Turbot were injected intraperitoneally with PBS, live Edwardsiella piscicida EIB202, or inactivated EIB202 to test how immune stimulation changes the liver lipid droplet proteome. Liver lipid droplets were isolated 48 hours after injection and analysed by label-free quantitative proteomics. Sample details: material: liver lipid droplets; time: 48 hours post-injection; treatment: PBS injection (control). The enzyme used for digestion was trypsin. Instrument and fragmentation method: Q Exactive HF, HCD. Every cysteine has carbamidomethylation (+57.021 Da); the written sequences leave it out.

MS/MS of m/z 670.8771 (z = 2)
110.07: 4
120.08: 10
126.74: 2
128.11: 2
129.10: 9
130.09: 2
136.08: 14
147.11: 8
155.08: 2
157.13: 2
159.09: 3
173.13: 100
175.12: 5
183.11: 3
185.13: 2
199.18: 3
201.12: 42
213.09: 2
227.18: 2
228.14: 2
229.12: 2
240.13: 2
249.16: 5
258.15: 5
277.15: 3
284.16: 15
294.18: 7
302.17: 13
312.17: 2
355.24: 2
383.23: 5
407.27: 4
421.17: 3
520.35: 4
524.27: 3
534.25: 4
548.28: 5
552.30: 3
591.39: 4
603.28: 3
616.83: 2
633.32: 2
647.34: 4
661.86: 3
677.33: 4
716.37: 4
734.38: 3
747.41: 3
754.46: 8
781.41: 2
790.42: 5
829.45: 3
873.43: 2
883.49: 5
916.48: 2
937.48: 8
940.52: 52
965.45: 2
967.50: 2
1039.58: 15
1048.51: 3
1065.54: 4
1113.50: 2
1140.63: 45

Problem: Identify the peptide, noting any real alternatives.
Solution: TVTVGEYALLFK
Certainty: 99%

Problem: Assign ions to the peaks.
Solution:
- y1, 147.11
- y2, 294.18
- y3, 407.27
- y4, 520.35
- y5, 591.39
- y6, 754.46
- y7, 883.49
- y8, 940.52
- y9, 1039.58
- y10, 1140.63
- b2, 201.12
- b3, 302.17
- y1-18, 129.10
- y1-17, 130.09
- y2-17, 277.15
- b2-18, 183.11
- b3-18, 284.16
- b4-18, 383.23
- b9-18, 916.48
- a2, 173.13
- AL-28 internal, 157.13
- AL internal, 185.13
- LL-28 internal, 199.18
- LL internal, 227.18
- TVG-18 internal, 240.13
- TVG internal, 258.15
- GEYA internal, 421.17
- imm F, 120.08
- imm Y, 136.08

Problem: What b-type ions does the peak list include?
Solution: b2 and b3.

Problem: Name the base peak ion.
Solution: The ion at m/z 173.13 is a2, corresponding to the first 2 residues (TV), charge 1+, minus CO.